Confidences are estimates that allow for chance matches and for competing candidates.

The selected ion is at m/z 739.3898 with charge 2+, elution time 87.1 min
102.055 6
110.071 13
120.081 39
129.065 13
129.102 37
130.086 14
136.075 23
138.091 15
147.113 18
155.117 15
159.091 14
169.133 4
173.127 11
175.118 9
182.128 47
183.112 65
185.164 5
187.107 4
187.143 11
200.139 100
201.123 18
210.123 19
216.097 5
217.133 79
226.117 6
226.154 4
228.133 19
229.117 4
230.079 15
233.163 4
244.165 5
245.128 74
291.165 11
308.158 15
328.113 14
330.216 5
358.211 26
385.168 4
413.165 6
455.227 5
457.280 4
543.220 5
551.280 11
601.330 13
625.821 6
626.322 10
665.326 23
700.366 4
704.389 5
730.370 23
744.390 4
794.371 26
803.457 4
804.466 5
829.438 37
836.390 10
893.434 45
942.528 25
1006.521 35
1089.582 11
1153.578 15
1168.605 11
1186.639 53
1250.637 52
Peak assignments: 147.113 y1 +K; 291.165 y3 +GS; 551.280 y5 +M[Oxidation]L; 665.326 y6 +N; 794.371 y7 +E; 893.434 y8 +V; 1006.521 y9 +I; 1153.578 y10 +F; 1250.637 y11 +P; 625.821 y11^2; 228.133 b2 +QV; 129.102 y1-H2O; 130.086 y1-NH3; 601.330 y6-CH4SO; 829.438 y8-CH4SO; 1089.582 y10-CH4SO; 1186.639 y11-CH4SO; 210.123 b2-H2O; 308.158 b3-NH3; 455.227 b4-NH3; 200.139 a2; 730.370 precursor-H2O^2; 358.211 int PFI; 457.280 int VPFI; 700.366 int PFIVEN; 102.055 E immonium; 120.081 F immonium
Proposed peptide: QVPFIVENM[Oxidation]LGSK
Confidence in the match: almost certain, 99%
Calculated monoisotopic mass: 1476.7647 Da; Precursor error: +0.3 ppm; Share of listed intensity explained: 54%; Bonds covered: 9 of 12; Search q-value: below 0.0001; From protein: Succinate--CoA ligase [GDP-forming] subunit beta, mitochondrial (MEDL_56265, A0A8S3UPA7); Residues: 107-119; Organism: Mytilus edulis; Measured neutral mass: 1476.765 Da; Order not shown by the fragments: Q1-V2, M9-L10, G11-S12

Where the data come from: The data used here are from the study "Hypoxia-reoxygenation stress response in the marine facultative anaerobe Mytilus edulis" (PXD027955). The sample is from Mytilus edulis. The sample: material: digestive gland mitochondria; extract: phosphoprotein enrichment; treatment: normoxic control. Proteins were digested with trypsin. What were the spectra measured on? Q Exactive.